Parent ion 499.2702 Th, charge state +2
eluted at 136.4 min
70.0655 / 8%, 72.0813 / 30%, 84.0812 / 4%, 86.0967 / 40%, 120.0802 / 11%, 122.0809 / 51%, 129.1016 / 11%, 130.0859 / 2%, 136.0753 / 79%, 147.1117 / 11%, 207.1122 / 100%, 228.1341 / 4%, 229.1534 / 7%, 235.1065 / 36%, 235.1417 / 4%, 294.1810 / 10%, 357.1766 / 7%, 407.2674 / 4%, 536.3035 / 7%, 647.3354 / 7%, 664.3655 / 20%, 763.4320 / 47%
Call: AYVQELFK - very strong, 99%
Calculated mass: 996.5280 Da; Precursor mass error: -2.2 ppm; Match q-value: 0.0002; Source protein: Sulfate ABC transporter (sbp-II, Q88CK9); Neutral mass: 996.526 Da
Fragment assignments:
147.11  y1
294.18  y2
407.27  y3
536.30  y4
664.37  y5
763.43  y6
235.11  b2
129.10  y1-H2O
130.09  y1-NH3
647.34  y5-NH3
207.11  a2
228.13  internal-VQ
357.18  internal-VQE
72.08  immonium V
84.08  immonium K-NH3
86.10  immonium L/I
120.08  immonium F
136.08  immonium Y

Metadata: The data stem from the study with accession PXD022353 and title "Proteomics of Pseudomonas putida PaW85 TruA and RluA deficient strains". Taxon: Pseudomonas putida KT2440. Digestion enzyme: trypsin. Recorded on LTQ Orbitrap XL.